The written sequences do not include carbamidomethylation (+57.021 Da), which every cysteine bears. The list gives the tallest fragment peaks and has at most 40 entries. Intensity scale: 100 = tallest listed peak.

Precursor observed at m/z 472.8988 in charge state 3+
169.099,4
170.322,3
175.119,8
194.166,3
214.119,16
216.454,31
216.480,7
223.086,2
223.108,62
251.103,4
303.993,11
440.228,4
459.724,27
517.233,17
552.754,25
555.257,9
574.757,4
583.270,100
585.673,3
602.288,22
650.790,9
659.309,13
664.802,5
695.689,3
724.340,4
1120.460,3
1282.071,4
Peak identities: 175.119 -> y1, 214.119 -> b2, 459.724 -> y8++, 517.233 -> y9++, 552.754 -> y10++, 602.288 -> y11++, 650.790 -> y12-NH3++, 659.309 -> y12++
Interpretation: VNVADGASEENRR
Assignment confidence: high, 99%
PTMs: none
Formula: C55H93N21O23
Monoisotopic mass: 1415.6753 Da
Precursor error: -0.5 ppm
Explained intensity: 34%
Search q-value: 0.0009
From protein: Adducin 3 (gamma) a (add3a, A0A2R8Q5P5)

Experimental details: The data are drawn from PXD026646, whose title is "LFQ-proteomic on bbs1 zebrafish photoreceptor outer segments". The sample analysed here came from Danio rerio. Sample details: material: photoreceptor outer segments (retina); genotype: bbs1 knockout; time: adult, 5 months; extract: sucrose gradient enriched outer segments. The proteins underwent trypsin digestion. The measurements used Q Exactive HF as the mass spectrometer and HCD for fragmentation.